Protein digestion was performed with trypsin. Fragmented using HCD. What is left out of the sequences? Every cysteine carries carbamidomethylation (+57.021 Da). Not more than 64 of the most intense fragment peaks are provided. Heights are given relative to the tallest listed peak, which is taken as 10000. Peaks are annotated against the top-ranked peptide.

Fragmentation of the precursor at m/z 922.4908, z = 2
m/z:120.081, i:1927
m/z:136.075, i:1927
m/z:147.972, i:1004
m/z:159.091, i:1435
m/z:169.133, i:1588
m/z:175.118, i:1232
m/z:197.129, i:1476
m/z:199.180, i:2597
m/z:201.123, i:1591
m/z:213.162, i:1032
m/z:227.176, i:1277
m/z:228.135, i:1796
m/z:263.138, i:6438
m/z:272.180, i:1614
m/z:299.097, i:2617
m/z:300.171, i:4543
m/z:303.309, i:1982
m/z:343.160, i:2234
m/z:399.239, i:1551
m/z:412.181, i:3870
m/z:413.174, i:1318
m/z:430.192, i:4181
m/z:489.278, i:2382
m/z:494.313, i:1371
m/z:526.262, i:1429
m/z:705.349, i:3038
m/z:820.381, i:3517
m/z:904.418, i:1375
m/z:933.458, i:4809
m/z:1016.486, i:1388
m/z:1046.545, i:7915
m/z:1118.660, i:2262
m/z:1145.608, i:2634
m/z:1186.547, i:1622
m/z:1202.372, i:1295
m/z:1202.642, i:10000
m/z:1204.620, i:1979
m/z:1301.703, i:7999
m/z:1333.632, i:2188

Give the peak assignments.
y_1+ (175.118), int LL-CO (199.180), int SI (201.123), int LL (227.176), b_2+ (228.135), b_3+ (343.160), b_4-H2O+ (412.181), b_4+ (430.192), y_4+ (489.278), y_6+ (705.349), y_7+ (820.381), y_8+ (933.458), y_9+ (1046.545), y_10+ (1145.608), y_11+ (1202.642), y_12+ (1301.703)

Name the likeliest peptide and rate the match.
INDSIVGVLLDTDNLSR, firm

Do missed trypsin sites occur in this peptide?
None were missed.